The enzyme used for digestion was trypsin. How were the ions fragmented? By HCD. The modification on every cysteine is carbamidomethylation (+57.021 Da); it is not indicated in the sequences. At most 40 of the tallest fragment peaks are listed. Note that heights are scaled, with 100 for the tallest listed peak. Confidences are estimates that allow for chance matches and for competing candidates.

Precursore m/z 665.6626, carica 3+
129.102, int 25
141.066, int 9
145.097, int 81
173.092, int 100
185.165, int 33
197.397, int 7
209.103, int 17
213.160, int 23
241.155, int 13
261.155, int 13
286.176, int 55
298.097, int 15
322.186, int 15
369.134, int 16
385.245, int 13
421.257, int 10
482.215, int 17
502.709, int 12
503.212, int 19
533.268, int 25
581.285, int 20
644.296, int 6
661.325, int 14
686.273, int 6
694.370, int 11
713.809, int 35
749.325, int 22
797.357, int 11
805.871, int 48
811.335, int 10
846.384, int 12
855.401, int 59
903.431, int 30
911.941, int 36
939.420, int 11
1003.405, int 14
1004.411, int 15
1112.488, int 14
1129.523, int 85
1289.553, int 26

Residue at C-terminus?
That is lysine (K).

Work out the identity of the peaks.
261.155 = y2 | 533.268 = y5 | 661.325 = y6 | 903.431 = y9 | 1129.523 = y11 | 1289.553 = y12 | 713.809 = y13²⁺ | 749.325 = y14²⁺ | 805.871 = y15²⁺ | 855.401 = y16²⁺ | 911.941 = y17²⁺ | 173.092 = b2 | 286.176 = b3 | 385.245 = b4 | 129.102 = y1-H2O | 644.296 = y6-NH3 | 1112.488 = y11-NH3 | 797.357 = y15-NH3²⁺ | 145.097 = a2 | 185.165 = IV-CO internal | 209.103 = AH internal | 213.160 = IV internal | 298.097 = HC internal | 322.186 = IAH internal | 369.134 = AHC internal | 421.257 = VIAH internal | 482.215 = IAHC internal

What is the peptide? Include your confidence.
TAIVIAHCPEGGQQGNTNK, probability 99%

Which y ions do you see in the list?
y2, y5, y6, y9, y11, y12, y13, y14, y15, y16 and y17.

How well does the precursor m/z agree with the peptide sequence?
m/z (calc) = 665.6619; error = +1.0 ppm.

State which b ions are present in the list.
b2, b3 and b4.

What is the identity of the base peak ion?
Peak m/z 173.092 -> b2: the first 2 residues (TA), charge 1+.